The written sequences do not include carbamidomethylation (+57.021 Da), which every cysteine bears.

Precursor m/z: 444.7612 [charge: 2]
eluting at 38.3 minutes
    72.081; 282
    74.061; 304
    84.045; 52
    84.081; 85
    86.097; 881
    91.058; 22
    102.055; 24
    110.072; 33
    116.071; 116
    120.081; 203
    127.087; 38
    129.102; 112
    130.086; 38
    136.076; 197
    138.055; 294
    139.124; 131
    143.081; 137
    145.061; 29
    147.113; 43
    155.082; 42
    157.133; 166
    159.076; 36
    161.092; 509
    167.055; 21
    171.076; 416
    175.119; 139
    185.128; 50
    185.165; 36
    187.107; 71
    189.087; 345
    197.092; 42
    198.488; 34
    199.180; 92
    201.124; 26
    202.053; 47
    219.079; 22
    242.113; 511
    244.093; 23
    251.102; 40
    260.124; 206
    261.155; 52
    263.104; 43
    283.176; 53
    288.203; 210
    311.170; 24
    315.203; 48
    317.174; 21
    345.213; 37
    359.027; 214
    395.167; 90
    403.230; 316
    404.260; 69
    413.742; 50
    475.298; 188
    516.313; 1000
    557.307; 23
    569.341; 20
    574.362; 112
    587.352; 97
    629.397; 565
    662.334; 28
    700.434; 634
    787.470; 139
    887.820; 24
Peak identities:
y2: 288.203
y3: 403.230
y4: 516.313
y5: 629.397
y5++: 315.203
y6: 700.434
y7: 787.470
b2: 189.087
b3: 260.124
b2-H2O: 171.076
b3-H2O: 242.113
a1: 74.061
a2: 161.092
int. AI-CO: 157.133
int. SA: 159.076
int. AI: 185.128
L/I immonium: 86.097
Rank 1: TSAIIDRL (almost certain)
Modifications: none
Calculated monoisotopic mass: 887.5076 Da
Precursor error: +0.2 ppm
Matched intensity: 64%
Species: Sordaria macrospora
Termini: one end was not made by the enzyme
Order taken from the database: R7-L8

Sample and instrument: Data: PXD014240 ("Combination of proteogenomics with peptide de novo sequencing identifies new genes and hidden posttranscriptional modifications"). Source species: Sordaria macrospora. Conditions of this sample: strain: R19027 (wild type); genotype: wild type; genome: PRJNA391581; material: mycelium; time: 7 days; medium: BMM liquid medium; method: trypsin digestion, pH 8. The protein sample was treated with trypsin for digestion.